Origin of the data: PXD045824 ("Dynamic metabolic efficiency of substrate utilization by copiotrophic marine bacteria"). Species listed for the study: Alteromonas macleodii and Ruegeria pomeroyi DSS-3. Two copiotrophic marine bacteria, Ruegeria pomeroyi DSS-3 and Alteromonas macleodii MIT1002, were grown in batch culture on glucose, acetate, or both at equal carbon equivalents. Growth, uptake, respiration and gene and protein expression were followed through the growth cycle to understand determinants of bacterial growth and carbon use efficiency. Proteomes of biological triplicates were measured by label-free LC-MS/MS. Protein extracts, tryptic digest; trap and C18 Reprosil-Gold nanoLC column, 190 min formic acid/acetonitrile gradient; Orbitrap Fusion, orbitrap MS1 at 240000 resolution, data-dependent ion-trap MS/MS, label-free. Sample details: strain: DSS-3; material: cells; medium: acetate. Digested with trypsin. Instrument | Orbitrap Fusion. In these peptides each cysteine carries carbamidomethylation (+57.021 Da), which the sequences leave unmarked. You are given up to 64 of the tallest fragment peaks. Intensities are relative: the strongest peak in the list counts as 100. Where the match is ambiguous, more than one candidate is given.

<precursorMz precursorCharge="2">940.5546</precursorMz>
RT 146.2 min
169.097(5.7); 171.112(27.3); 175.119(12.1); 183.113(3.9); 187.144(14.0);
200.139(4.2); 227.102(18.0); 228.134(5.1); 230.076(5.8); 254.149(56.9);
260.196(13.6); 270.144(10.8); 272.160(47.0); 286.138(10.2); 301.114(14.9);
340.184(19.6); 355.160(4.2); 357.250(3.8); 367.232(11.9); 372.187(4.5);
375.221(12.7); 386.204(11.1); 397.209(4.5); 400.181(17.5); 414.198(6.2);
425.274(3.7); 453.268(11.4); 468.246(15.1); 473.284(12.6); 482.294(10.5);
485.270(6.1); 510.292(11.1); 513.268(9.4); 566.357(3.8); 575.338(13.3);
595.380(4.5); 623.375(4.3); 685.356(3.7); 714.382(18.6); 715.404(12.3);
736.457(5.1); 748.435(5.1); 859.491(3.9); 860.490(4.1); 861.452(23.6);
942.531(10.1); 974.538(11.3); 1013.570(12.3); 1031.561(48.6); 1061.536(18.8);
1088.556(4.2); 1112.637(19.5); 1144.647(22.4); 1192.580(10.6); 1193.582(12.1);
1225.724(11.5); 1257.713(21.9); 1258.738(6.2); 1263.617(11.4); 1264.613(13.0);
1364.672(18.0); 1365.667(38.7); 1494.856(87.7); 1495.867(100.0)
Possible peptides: {"IGLPEILLGIFPGGGGTIR": "99%"}
Chemical formula: C88H146N22O23; Intensity explained: 36%; Order not fixed by the main ion series: I1-G2, L3-E5, P12-I18
Ion assignments:
169.097(5.7) "n/a"; 171.112(27.3) "b2"; 175.119(12.1) "y1"; 183.113(3.9) "n/a"; 187.144(14.0) "n/a";
200.139(4.2) "n/a"; 227.102(18.0) "n/a"; 228.134(5.1) "n/a"; 230.076(5.8) "n/a"; 254.149(56.9) "int GTI-18";
260.196(13.6) "n/a"; 270.144(10.8) "n/a"; 272.160(47.0) "int GTI"; 286.138(10.2) "n/a"; 301.114(14.9) "n/a";
340.184(19.6) "int LPE"; 355.160(4.2) "n/a"; 357.250(3.8) "n/a"; 367.232(11.9) "n/a"; 372.187(4.5) "n/a";
375.221(12.7) "n/a"; 386.204(11.1) "n/a"; 397.209(4.5) "int GLPE"; 400.181(17.5) "n/a"; 414.198(6.2) "n/a";
425.274(3.7) "n/a"; 453.268(11.4) "int LPEI"; 468.246(15.1) "n/a"; 473.284(12.6) "n/a"; 482.294(10.5) "a5";
485.270(6.1) "n/a"; 510.292(11.1) "b5"; 513.268(9.4) "n/a"; 566.357(3.8) "int PEILL"; 575.338(13.3) "n/a";
595.380(4.5) "a6"; 623.375(4.3) "b6"; 685.356(3.7) "n/a"; 714.382(18.6) "y8"; 715.404(12.3) "n/a";
736.457(5.1) "b7"; 748.435(5.1) "n/a"; 859.491(3.9) "n/a"; 860.490(4.1) "n/a"; 861.452(23.6) "y9";
942.531(10.1) "n/a"; 974.538(11.3) "y10"; 1013.570(12.3) "n/a"; 1031.561(48.6) "y11"; 1061.536(18.8) "n/a";
1088.556(4.2) "n/a"; 1112.637(19.5) "n/a"; 1144.647(22.4) "y12"; 1192.580(10.6) "n/a"; 1193.582(12.1) "n/a";
1225.724(11.5) "n/a"; 1257.713(21.9) "y13"; 1258.738(6.2) "n/a"; 1263.617(11.4) "n/a"; 1264.613(13.0) "n/a";
1364.672(18.0) "n/a"; 1365.667(38.7) "n/a"; 1494.856(87.7) "n/a"; 1495.867(100.0) "n/a"
Probably co-isolated: VADNITAMSDGNLTVDLK, charge 2, m/z 938.97; its peaks: 260.196 = y2, 286.138 = b3, 375.221 = y3, 400.181 = b4, 513.268 = b5, 575.338 = y5, 859.491 = y8, 1061.536 = y10, 1192.580 = y11, 1263.617 = y12, 1364.672 = y13